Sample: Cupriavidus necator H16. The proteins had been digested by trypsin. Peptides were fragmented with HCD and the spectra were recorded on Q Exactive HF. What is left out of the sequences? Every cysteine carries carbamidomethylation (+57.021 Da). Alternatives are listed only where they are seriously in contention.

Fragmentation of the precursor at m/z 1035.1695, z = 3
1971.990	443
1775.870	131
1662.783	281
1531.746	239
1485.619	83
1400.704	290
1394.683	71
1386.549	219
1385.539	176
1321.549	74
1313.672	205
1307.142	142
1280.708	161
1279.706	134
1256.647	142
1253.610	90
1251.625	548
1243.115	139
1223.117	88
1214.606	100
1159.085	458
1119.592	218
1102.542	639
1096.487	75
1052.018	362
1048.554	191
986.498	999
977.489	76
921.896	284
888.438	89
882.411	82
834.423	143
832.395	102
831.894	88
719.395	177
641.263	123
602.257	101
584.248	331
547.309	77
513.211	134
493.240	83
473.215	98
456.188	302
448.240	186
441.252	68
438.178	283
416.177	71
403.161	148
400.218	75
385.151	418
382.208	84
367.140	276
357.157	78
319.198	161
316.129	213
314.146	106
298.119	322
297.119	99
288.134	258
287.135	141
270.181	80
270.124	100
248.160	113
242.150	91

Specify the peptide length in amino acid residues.
29 residues long.

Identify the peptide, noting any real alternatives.
EWSAQGQLTMPVIMMSGHATIDTAVEATK
Chance of being right: 0.99

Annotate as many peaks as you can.
242.150 = internal QL, 248.160 = y2, 287.135 = internal SAQ, 288.134 = a2, 298.119 = b2-H2O, 314.146 = internal QGQ, 316.129 = b2, 319.198 = y3, 385.151 = b3-H2O, 400.218 = internal GQLT, 403.161 = b3, 441.252 = internal MPVI, 448.240 = y4, 456.188 = b4-H2O, 473.215 = internal WSAQ, 547.309 = y5, 584.248 = b5-H2O, 602.257 = b5, 641.263 = b6-H2O, 719.395 = y7, 831.894 = y16(2+), 832.395 = y16(2+) iso1, 834.423 = y8, 882.411 = b8-H2O, 888.438 = y17(2+), 977.489 = y19-H2O(2+), 986.498 = y19(2+), 1048.554 = y10, 1052.018 = y20(2+), 1102.542 = y21(2+), 1119.592 = y11, 1159.085 = y22(2+), 1214.606 = y23-NH3(2+), 1223.117 = y23(2+), 1243.115 = y24-NH3(2+), 1251.625 = y24(2+), 1256.647 = y12, 1307.142 = y25-NH3(2+), 1313.672 = y13, 1394.683 = y27(2+), 1400.704 = y14, 1531.746 = y15, 1662.783 = y16, 1775.870 = y17, 1971.990 = y19

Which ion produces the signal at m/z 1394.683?
Peak at m/z 1394.683, assigned y27(2+): the last 27 residues (SAQGQLTMPVIMMSGHATIDTAVEATK), charge 2+.

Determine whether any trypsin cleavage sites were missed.
There are none.

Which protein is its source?
Response regulator (ntrX, Q0K5H1), residues 66 to 94.